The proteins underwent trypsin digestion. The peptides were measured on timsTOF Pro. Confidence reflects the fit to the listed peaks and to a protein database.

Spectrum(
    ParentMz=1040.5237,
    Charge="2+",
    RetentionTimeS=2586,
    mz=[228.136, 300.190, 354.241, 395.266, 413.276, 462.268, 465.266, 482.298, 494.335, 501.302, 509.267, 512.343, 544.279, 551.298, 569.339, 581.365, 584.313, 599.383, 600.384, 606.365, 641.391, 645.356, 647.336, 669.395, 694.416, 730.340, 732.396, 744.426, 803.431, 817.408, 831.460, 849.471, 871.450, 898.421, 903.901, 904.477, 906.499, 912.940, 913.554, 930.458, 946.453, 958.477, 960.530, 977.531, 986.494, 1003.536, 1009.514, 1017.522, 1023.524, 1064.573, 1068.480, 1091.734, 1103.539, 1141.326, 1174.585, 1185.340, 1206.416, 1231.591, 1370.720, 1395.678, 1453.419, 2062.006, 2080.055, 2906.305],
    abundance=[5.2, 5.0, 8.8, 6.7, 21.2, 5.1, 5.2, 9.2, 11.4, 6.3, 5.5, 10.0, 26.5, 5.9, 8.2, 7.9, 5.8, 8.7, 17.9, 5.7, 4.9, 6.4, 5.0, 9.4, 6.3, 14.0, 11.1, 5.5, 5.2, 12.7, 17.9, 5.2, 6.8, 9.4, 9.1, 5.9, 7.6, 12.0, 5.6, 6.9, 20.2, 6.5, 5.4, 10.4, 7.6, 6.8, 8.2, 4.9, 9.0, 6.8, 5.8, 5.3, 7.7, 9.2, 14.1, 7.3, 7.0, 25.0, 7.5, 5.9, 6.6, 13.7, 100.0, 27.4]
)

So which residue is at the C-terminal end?
The residue is lysine (K).

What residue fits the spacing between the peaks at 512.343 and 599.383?
Peak-to-peak difference 87.040; matches serine (S), residue mass 87.032.

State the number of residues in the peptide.
20 residues.

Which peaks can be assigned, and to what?
544.279 is y4, 817.408 is y7, 1103.539 is y10, 1174.585 is y11, 1231.591 is y12, 300.190 is b3, 413.276 is b4, 512.343 is b5, 599.383 is b6, 849.471 is b8, 906.499 is b9, 977.531 is b10, 1064.573 is b11, 395.266 is b4-H2O, 494.335 is b5-H2O, 581.365 is b6-H2O, 831.460 is b8-H2O, 2080.055 is prec

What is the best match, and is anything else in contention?
SLVLVSSYGASAQSSVFYSK
Estimated probability: 90%